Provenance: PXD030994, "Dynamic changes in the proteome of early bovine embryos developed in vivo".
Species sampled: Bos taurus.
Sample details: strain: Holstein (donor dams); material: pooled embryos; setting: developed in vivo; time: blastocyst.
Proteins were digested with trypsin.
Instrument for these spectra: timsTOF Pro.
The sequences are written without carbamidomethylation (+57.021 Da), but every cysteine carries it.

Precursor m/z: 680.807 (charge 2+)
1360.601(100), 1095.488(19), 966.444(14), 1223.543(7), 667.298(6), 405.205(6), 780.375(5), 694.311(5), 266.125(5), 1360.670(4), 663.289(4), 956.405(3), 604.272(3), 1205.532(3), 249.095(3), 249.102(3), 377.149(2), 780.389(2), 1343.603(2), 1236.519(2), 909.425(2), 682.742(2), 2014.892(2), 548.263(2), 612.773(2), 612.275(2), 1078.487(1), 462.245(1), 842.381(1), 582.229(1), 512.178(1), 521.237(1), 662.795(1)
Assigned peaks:
405.205,y3
667.298,y5
780.389,y6
909.425,y7
966.444,y8
1095.488,y9
1223.543,y10
612.275,y10(2+)
266.125,b2
694.311,b6
956.405,b8
1205.532,y10-18
249.095,b2-17
377.149,b3-18
1360.601,precursor
612.773,y10(2+) iso1
Sequence: HQEGEIFDTER (0.99)
Calculated monoisotopic mass: 1359.6055 Da | Share of listed intensity explained: 83% | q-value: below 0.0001 | Neutral mass: 1359.599 Da